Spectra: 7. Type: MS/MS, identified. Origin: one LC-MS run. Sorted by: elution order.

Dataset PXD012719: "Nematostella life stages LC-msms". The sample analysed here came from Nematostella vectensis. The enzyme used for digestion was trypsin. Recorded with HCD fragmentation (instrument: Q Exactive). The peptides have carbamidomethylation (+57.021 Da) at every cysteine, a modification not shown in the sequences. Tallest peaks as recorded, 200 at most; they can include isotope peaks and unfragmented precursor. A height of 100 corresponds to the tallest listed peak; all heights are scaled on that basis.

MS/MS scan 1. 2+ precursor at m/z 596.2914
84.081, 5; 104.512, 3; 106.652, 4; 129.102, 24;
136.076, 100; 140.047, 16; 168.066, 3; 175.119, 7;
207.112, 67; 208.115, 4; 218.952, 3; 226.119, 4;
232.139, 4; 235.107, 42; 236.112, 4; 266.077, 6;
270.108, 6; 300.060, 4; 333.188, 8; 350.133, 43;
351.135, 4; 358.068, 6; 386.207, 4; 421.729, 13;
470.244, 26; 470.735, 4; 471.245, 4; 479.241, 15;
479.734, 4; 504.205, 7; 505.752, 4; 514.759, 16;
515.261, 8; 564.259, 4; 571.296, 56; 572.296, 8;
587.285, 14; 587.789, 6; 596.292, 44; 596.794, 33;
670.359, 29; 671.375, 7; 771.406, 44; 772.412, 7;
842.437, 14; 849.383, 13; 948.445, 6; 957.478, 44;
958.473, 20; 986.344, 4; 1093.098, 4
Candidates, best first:
* YADATVTHTGR | 99%
Modified residues: none; Protein: Peptidase S9 prolyl oligopeptidase catalytic domain-containing protein (NEMVEDRAFT_v1g163628, A7RWV1); Neutral mass: 1190.568 Da
Explained peaks: 175.119 -> y1, 232.139 -> y2, 333.188 -> y3, 470.244 -> y4, 571.296 -> y5, 670.359 -> y6, 771.406 -> y7, 386.207 -> y7++, 842.437 -> y8, 421.729 -> y8++, 957.478 -> y9, 479.241 -> y9++, 514.759 -> y10++, 235.107 -> b2, 350.133 -> b3, 470.735 -> y9-NH3++, 505.752 -> y10-H2O++, 504.205 -> b5-H2O, 207.112 -> a2, 587.285 -> prec-H2O++, 596.292 -> prec++, 136.076 -> Y immonium, 208.115 -> a2 M+1, 236.112 -> b2 M+1, 351.135 -> b3 M+1, 471.245 -> y4 M+1, 515.261 -> y10++ M+1, 572.296 -> y5 M+1, 587.789 -> prec-H2O++ M+1, 596.794 -> prec++ M+1, 772.412 -> y7 M+1

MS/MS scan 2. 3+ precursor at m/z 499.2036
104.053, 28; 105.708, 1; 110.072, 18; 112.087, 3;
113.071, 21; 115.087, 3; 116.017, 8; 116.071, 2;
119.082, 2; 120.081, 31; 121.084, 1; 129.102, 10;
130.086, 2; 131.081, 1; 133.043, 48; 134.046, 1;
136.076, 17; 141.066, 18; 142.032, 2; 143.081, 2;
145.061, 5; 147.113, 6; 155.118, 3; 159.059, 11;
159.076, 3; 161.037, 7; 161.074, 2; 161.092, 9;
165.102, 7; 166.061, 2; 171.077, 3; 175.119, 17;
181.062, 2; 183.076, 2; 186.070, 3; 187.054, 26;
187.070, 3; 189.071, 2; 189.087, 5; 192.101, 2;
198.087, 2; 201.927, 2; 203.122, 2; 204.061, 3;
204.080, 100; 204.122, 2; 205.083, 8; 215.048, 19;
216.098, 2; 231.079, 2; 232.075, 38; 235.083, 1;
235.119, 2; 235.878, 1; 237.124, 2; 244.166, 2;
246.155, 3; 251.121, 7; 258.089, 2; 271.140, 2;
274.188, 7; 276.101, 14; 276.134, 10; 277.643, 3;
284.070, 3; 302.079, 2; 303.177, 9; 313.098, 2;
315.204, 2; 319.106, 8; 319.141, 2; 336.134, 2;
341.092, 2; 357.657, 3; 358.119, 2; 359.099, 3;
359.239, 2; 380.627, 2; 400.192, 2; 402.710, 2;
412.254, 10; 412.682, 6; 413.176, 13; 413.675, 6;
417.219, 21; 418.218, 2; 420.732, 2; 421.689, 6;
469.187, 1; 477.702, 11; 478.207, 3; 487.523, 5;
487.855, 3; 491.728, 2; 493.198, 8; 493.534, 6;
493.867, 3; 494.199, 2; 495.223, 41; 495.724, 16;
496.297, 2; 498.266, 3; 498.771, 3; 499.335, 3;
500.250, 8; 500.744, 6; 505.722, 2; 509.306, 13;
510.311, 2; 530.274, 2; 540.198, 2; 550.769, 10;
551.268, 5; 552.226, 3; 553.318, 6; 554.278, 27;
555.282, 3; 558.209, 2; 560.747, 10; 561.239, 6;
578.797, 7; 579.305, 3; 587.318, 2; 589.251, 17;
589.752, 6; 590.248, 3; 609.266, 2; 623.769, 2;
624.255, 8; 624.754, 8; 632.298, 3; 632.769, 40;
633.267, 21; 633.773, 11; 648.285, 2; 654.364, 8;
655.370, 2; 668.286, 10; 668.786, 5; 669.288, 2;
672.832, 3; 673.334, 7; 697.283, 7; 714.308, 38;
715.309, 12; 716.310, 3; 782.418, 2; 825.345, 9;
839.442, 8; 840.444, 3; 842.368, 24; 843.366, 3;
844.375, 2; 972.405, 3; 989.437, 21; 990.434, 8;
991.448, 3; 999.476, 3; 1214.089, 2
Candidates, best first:
* CASGMFQCHNQR | 99%
Modified residues: only the fixed ones; Neutral mass: 1494.589 Da
Explained peaks: 175.119 -> y1, 303.177 -> y2, 417.219 -> y3, 554.278 -> y4, 277.643 -> y4++, 714.308 -> y5, 357.657 -> y5++, 842.368 -> y6, 421.689 -> y6++, 989.437 -> y7, 495.223 -> y7++, 560.747 -> y8++, 589.251 -> y9++, 632.769 -> y10++, 668.286 -> y11++, 232.075 -> b2, 319.106 -> b3, 540.198 -> b9++, 400.192 -> y3-NH3, 697.283 -> y5-NH3, 825.345 -> y6-NH3, 413.176 -> y6-NH3++, 972.405 -> y7-NH3, 552.226 -> y8-NH3++, 623.769 -> y10-H2O++, 624.255 -> y10-NH3++, 358.119 -> b4-H2O, 133.043 -> a1, 204.080 -> a2, 493.198 -> prec-H2O+++, 131.081 -> internal-AS-CO, 141.066 -> internal-AS-H2O, 145.061 -> internal-SG, 159.076 -> internal-AS, 161.074 -> internal-GM-CO, 189.071 -> internal-GM, 198.087 -> internal-ASG-H2O, 216.098 -> internal-ASG, 258.089 -> internal-SGM-H2O, 276.101 -> internal-SGM, 276.134 -> internal-FQ, 104.053 -> M immonium, 110.072 -> H immonium, 112.087 -> R-NH3 immonium, 120.081 -> F immonium, 121.084 -> F immonium M+1, 134.046 -> a1 M+1, 205.083 -> a2 M+1, 413.675 -> y6-NH3++ M+1, 418.218 -> y3 M+1, 493.534 -> prec-H2O+++ M+1, 493.867 -> prec-H2O+++ M+2, 494.199 -> prec-H2O+++ M+3, 495.724 -> y7++ M+1, 555.282 -> y4 M+1, 589.752 -> y9++ M+1, 590.248 -> y9++ M+2, 624.754 -> y10-NH3++ M+1, 633.267 -> y10++ M+1, 633.773 -> y10++ M+2, 668.786 -> y11++ M+1, 669.288 -> y11++ M+2, 715.309 -> y5 M+1, 716.310 -> y5 M+2, 843.366 -> y6 M+1, 844.375 -> y6 M+2, 990.434 -> y7 M+1

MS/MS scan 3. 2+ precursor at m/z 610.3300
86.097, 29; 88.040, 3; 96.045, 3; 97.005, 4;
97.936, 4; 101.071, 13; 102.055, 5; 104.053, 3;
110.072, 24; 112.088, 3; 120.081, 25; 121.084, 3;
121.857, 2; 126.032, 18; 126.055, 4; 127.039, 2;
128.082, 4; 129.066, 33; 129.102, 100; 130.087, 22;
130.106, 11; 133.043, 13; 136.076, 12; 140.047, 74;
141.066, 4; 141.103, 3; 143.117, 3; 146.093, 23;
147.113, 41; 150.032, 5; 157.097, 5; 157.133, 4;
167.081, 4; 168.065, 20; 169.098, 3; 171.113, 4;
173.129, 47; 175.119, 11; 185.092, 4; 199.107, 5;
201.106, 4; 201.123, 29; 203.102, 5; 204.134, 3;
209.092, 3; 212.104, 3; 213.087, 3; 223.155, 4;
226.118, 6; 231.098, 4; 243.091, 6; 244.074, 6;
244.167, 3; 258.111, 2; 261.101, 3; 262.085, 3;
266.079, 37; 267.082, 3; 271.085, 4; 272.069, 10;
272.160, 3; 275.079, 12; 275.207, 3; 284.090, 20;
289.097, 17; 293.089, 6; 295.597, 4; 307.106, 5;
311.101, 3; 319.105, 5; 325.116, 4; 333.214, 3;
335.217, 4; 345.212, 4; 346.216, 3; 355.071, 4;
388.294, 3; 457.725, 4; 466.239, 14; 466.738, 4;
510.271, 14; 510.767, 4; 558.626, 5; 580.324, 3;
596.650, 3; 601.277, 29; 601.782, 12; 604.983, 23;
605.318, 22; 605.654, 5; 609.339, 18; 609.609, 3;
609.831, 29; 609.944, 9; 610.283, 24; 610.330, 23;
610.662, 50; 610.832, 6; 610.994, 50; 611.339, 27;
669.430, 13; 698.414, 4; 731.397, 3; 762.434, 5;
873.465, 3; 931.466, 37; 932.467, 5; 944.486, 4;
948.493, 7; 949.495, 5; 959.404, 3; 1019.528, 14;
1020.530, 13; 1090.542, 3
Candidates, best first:
* SLAGESASELKK | 99%
Modified residues: none; Neutral mass: 1218.645 Da
Explained peaks: 147.113 -> y1, 275.207 -> y2, 388.294 -> y3, 762.434 -> y7, 948.493 -> y9, 1019.528 -> y10, 510.271 -> y10++, 201.123 -> b2, 272.160 -> b3, 129.102 -> y1-H2O, 130.087 -> y1-NH3, 873.465 -> y8-H2O, 931.466 -> y9-NH3, 466.239 -> y9-NH3++, 173.129 -> a2, 244.167 -> a3, 610.330 -> prec++, 86.097 -> L/I immonium, 102.055 -> E immonium, 130.106 -> y1-H2O M+1, 466.738 -> y9-NH3++ M+1, 610.832 -> prec++ M+1, 932.467 -> y9-NH3 M+1, 949.495 -> y9 M+1, 1020.530 -> y10 M+1

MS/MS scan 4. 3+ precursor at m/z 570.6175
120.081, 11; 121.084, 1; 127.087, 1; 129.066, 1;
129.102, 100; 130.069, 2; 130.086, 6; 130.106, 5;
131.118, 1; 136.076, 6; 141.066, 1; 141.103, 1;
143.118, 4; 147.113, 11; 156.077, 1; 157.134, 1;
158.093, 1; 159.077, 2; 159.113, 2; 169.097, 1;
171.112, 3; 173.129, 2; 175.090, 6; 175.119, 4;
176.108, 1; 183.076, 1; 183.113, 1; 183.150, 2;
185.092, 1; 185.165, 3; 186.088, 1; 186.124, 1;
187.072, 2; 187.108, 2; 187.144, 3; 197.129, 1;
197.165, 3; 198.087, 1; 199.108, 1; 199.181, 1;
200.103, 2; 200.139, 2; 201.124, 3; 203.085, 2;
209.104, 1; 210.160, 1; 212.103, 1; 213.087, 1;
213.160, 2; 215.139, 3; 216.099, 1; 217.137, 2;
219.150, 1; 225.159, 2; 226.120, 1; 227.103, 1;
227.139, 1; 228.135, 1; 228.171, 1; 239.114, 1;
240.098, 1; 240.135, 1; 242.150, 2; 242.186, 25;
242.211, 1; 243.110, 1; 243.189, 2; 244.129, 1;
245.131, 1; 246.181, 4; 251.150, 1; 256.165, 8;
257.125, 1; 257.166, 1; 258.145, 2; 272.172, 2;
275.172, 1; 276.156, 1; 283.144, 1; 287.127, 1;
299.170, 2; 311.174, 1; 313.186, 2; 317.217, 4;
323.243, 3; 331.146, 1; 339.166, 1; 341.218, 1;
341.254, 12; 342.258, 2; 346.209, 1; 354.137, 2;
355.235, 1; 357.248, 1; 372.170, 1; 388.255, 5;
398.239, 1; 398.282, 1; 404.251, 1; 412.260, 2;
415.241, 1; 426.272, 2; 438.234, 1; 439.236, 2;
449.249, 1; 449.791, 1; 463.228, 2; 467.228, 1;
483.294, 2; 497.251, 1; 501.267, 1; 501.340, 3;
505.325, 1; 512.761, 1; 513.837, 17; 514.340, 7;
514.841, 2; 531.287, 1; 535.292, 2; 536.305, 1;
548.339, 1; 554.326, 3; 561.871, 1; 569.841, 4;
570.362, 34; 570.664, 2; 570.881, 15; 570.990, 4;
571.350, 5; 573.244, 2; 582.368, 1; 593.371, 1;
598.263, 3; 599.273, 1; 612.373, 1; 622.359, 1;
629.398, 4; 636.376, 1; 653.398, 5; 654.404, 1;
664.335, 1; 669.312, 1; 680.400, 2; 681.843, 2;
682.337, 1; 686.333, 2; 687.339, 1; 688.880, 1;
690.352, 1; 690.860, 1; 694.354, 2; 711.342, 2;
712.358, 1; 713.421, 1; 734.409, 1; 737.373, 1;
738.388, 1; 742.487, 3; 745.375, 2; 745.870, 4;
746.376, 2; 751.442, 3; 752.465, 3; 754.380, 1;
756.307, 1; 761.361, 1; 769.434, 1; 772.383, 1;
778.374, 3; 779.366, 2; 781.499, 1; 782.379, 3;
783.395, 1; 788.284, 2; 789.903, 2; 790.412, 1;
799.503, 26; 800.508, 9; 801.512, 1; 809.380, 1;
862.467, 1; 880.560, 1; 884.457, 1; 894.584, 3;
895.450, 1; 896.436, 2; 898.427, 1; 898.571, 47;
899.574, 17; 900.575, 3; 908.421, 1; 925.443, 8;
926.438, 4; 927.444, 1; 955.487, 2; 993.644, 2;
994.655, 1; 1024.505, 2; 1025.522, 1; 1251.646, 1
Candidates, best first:
* MAQQNLVFNEMKEK | 99%
Modified residues: none; Protein: Uncharacterized protein (NEMVEDRAFT_v1g50857, A7SRZ4); Neutral mass: 1708.831 Da
Explained peaks: 147.113 -> y1, 276.156 -> y2, 404.251 -> y3, 535.292 -> y4, 664.335 -> y5, 778.374 -> y6, 925.443 -> y7, 463.228 -> y7++, 1024.505 -> y8, 512.761 -> y8++, 1251.646 -> y10, 690.352 -> y11++, 754.380 -> y12++, 789.903 -> y13++, 203.085 -> b2, 331.146 -> b3, 573.244 -> b5, 686.333 -> b6, 782.379 -> b13++, 129.102 -> y1-H2O, 130.086 -> y1-NH3, 258.145 -> y2-H2O, 130.069 -> y2-NH3++, 761.361 -> y6-NH3, 908.421 -> y7-NH3, 681.843 -> y11-NH3++, 745.375 -> y12-H2O++, 745.870 -> y12-NH3++, 669.312 -> b6-NH3, 175.090 -> a2, 120.081 -> F immonium, 121.084 -> F immonium M+1, 130.106 -> y1-H2O M+1, 687.339 -> b6 M+1, 746.376 -> y12-NH3++ M+1, 926.438 -> y7 M+1, 927.444 -> y7 M+2

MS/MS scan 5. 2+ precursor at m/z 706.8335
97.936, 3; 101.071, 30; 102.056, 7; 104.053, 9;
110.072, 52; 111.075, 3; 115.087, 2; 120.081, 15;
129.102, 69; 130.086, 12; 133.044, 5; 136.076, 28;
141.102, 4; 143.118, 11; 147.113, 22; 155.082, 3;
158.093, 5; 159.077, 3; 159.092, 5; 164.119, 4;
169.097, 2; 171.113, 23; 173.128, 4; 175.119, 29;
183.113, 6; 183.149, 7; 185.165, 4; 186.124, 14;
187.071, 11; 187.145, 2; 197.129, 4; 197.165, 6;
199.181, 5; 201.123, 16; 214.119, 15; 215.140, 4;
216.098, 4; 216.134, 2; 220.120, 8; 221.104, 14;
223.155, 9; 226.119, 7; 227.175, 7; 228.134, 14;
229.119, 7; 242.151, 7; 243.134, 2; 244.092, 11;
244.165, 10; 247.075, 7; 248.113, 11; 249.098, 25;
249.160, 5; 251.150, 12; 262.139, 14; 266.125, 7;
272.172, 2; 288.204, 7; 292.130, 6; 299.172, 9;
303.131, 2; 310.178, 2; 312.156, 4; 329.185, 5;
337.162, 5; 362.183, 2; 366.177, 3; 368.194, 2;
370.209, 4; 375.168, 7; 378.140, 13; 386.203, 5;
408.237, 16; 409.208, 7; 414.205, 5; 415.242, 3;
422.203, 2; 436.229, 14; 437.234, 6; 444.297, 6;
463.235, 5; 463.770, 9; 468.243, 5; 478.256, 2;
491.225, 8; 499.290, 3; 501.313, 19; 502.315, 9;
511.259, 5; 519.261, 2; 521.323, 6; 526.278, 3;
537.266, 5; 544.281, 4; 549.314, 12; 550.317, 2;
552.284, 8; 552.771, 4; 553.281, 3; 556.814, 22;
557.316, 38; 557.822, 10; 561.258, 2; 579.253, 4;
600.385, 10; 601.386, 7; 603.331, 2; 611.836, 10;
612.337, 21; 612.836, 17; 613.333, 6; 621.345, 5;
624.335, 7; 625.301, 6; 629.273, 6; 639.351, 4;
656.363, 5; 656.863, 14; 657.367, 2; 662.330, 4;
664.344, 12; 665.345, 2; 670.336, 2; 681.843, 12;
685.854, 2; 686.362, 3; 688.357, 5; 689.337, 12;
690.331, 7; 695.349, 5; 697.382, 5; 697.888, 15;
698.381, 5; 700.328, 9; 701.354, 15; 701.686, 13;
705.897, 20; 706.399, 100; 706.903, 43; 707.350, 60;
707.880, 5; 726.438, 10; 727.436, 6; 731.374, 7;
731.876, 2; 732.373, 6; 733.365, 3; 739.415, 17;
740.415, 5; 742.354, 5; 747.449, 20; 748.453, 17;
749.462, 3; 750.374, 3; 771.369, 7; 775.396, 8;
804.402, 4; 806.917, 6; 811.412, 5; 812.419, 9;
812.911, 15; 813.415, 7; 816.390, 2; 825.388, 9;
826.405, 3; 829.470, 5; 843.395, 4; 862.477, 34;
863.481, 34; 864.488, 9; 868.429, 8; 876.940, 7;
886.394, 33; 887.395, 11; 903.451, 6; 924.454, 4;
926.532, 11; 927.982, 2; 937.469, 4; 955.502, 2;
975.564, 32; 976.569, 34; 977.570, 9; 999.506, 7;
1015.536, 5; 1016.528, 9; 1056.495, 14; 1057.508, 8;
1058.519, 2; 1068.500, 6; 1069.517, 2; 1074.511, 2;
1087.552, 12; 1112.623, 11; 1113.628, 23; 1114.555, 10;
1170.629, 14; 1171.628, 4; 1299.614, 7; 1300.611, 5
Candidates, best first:
* LGGEGLGEYQFDK | 90%
Modified residues: none; Protein: Ferritin (NEMVEDRAFT_v1g123261, A7SM22); Neutral mass: 1411.652 Da
Explained peaks: 147.113 -> y1, 262.139 -> y2, 409.208 -> y3, 537.266 -> y4, 700.328 -> y5, 886.394 -> y7, 1056.495 -> y9, 171.113 -> b2, 228.134 -> b3, 129.102 -> y1-H2O, 130.086 -> y1-NH3, 519.261 -> y4-H2O, 143.118 -> a2, 101.071 -> Q immonium, 102.056 -> E immonium, 120.081 -> F immonium, 136.076 -> Y immonium, 887.395 -> y7 M+1, 1057.508 -> y9 M+1, 1058.519 -> y9 M+2

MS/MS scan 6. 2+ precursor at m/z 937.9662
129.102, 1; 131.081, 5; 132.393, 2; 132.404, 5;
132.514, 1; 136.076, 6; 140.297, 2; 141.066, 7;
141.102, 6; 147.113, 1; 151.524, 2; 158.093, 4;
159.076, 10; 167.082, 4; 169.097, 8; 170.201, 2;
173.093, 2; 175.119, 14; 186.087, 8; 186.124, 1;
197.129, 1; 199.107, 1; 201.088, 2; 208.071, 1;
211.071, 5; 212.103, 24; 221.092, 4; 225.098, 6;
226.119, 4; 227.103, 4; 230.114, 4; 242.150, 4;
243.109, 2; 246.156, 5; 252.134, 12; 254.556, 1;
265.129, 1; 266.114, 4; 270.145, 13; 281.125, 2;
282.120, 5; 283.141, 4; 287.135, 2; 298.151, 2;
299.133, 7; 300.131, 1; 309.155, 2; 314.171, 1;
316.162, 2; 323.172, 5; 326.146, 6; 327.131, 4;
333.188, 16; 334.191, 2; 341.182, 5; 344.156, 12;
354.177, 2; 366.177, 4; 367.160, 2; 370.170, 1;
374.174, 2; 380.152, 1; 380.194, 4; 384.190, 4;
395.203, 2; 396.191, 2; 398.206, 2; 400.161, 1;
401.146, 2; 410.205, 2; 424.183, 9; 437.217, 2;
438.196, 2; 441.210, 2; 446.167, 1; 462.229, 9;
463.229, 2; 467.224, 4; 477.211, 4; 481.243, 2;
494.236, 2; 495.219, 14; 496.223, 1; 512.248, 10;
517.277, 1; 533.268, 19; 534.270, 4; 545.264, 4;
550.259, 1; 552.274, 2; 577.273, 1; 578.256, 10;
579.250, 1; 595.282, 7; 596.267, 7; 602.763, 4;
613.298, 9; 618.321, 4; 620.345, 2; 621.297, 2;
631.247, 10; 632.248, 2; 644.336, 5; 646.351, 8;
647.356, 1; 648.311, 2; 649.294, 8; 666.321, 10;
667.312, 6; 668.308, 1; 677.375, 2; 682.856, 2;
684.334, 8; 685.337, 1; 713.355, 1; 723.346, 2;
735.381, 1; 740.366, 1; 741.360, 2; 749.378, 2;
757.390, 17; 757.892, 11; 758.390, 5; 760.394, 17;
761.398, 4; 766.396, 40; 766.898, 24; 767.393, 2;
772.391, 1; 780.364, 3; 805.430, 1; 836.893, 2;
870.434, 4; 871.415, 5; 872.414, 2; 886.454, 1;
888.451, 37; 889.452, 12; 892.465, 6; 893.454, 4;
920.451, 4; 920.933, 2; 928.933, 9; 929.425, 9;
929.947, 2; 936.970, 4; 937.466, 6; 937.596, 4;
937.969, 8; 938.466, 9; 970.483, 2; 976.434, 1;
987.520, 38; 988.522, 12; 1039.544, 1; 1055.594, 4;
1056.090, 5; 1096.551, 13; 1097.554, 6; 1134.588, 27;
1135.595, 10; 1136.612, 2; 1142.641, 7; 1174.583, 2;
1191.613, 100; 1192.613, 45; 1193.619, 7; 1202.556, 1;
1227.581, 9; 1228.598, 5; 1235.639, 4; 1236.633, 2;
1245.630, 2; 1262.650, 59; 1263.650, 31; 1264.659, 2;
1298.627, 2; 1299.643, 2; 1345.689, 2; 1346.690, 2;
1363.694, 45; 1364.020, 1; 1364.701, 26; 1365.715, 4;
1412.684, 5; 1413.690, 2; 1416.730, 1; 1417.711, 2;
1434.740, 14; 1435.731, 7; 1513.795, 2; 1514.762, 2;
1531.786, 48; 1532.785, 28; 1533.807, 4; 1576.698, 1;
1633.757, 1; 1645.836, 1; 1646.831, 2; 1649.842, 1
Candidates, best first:
* GTANPATAGFVQNLAESAR | 90%
Modified residues: none; Protein: Ragulator complex protein LAMTOR5 homolog (v1g226489, A7RT29); Neutral mass: 1873.918 Da
Explained peaks: 175.119 -> y1, 246.156 -> y2, 333.188 -> y3, 462.229 -> y4, 533.268 -> y5, 646.351 -> y6, 760.394 -> y7, 888.451 -> y8, 987.520 -> y9, 1134.588 -> y10, 1191.613 -> y11, 1262.650 -> y12, 1363.694 -> y13, 1434.740 -> y14, 1531.786 -> y15, 766.396 -> y15++, 1645.836 -> y16, 159.076 -> b2, 230.114 -> b3, 344.156 -> b4, 441.210 -> b5, 512.248 -> b6, 613.298 -> b7, 684.334 -> b8, 741.360 -> b9, 158.093 -> y1-NH3, 316.162 -> y3-NH3, 870.434 -> y8-H2O, 1174.583 -> y11-NH3, 1245.630 -> y12-NH3, 1345.689 -> y13-H2O, 1416.730 -> y14-H2O, 1417.711 -> y14-NH3, 1514.762 -> y15-NH3, 757.390 -> y15-H2O++, 141.066 -> b2-H2O, 212.103 -> b3-H2O, 326.146 -> b4-H2O, 327.131 -> b4-NH3, 424.183 -> b5-NH3, 494.236 -> b6-H2O, 495.219 -> b6-NH3, 595.282 -> b7-H2O, 596.267 -> b7-NH3, 666.321 -> b8-H2O, 667.312 -> b8-NH3, 723.346 -> b9-H2O, 131.081 -> a2, 713.355 -> a9, 937.969 -> prec++, 141.102 -> internal-PA-CO, 169.097 -> internal-PA, 173.093 -> internal-TA, 186.087 -> internal-AN, 201.088 -> internal-AE, 243.109 -> internal-QN, 252.134 -> internal-PAT-H2O, 270.145 -> internal-PAT, 283.141 -> internal-ANP, 287.135 -> internal-TAN, 314.171 -> internal-LAE, 341.182 -> internal-PATA, 354.177 -> internal-ANPA, 384.190 -> internal-TANP, 398.206 -> internal-PATAG, 334.191 -> y3 M+1, 463.229 -> y4 M+1, 496.223 -> b6-NH3 M+1, 534.270 -> y5 M+1, 647.356 -> y6 M+1, 685.337 -> b8 M+1, 757.892 -> y15-H2O++ M+1, 758.390 -> y15-H2O++ M+2, 761.398 -> y7 M+1, 766.898 -> y15++ M+1, 767.393 -> y15++ M+2, 889.452 -> y8 M+1, 938.466 -> prec++ M+1, 988.522 -> y9 M+1, 1135.595 -> y10 M+1, 1192.613 -> y11 M+1, 1193.619 -> y11 M+2, 1263.650 -> y12 M+1, 1264.659 -> y12 M+2, 1346.690 -> y13-H2O M+1, 1364.701 -> y13 M+1, 1365.715 -> y13 M+2, 1435.731 -> y14 M+1, 1532.785 -> y15 M+1, 1646.831 -> y16 M+1

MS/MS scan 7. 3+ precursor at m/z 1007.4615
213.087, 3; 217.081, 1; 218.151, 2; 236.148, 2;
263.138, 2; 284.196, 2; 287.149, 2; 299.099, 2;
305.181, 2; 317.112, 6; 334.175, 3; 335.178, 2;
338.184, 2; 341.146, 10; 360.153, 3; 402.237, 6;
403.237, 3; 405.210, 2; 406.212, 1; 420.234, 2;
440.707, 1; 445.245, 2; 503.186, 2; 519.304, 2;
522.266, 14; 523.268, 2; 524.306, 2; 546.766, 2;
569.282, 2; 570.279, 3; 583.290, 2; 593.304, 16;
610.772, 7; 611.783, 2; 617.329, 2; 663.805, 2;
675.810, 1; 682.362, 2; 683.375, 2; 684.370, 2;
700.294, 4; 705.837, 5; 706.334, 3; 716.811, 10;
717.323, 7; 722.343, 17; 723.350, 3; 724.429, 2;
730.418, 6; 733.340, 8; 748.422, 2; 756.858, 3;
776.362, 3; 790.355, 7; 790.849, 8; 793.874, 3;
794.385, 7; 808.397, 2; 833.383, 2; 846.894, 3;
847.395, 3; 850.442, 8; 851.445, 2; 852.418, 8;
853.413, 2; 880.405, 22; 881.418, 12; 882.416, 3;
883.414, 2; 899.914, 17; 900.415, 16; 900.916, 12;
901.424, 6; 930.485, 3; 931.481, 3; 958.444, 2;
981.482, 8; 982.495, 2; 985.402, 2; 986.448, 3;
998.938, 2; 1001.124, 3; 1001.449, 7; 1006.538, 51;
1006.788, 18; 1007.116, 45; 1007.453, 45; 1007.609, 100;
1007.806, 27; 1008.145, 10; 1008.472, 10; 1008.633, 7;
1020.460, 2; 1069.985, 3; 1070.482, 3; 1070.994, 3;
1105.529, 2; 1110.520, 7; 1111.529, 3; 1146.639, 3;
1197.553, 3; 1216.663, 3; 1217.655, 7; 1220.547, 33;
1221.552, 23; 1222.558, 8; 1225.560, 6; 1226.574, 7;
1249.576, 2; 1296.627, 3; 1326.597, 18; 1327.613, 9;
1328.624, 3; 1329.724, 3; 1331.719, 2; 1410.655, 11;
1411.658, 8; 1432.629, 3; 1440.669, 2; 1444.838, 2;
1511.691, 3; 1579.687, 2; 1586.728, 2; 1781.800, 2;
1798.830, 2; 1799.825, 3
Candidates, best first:
* FREHYFPQDPDFITDEM(+15.99)KDAPSYR | 90%
Modified residues: oxidation on M17; Neutral mass: 3019.363 Da
Explained peaks: 338.184 -> y2, 522.266 -> y4, 593.304 -> y5, 570.279 -> b4, 733.340 -> b5, 880.405 -> b6, 440.707 -> b6++, 1105.529 -> b8, 1220.547 -> b9, 610.772 -> b9++, 1432.629 -> b11, 716.811 -> b11++, 1579.687 -> b12, 790.355 -> b12++, 846.894 -> b13++, 287.149 -> b2-NH3, 852.418 -> a6, 1001.449 -> prec-H2O+++, 1007.453 -> prec+++, 341.146 -> internal-PQD, 360.153 -> internal-PDF, 700.294 -> internal-PQDPDF, 523.268 -> y4 M+1, 847.395 -> b13++ M+1, 853.413 -> a6 M+1, 1221.552 -> b9 M+1, 1222.558 -> b9 M+2